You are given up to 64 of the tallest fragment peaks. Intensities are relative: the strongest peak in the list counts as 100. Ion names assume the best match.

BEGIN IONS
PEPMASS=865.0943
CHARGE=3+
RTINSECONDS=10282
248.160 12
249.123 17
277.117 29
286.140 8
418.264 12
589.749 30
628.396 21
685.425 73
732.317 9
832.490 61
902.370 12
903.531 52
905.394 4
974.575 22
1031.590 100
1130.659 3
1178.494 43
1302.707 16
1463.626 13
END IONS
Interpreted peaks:
248.160  y2
418.264  y4
628.396  y6
685.425  y7
832.490  y8
903.531  y9
974.575  y10
1031.590  y11
1130.659  y12
1302.707  y14
277.117  b2
905.394  b8
1178.494  b11
589.749  b11^2
1463.626  b14
732.317  b14^2
249.123  a2
286.140  internal-DIG
Best candidate: FEAEKDNASADIGDVGAAFGPIAVTK
Assignment confidence: confident, 99%
Alternatives: none found
PTMs: none | Theoretical neutral mass: 2592.2708 Da | Precursor mass error: -3.7 ppm | Cleavages seen: 13 of 25 | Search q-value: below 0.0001 | Protein match: ABC transporter, periplasmic binding protein (PP_1726, Q88M48) | Protein positions: 81-106 | Neutral mass: 2592.261 Da | Residues whose order the peaks leave open: F1-E2, A3-A8, S9-D11, G13-D14, P21-I22, A23-V24, T25-K26

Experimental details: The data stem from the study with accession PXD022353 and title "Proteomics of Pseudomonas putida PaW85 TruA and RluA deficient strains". Derived from Pseudomonas putida KT2440. Proteins were subjected to digestion with trypsin. Instrument for these spectra: LTQ Orbitrap XL.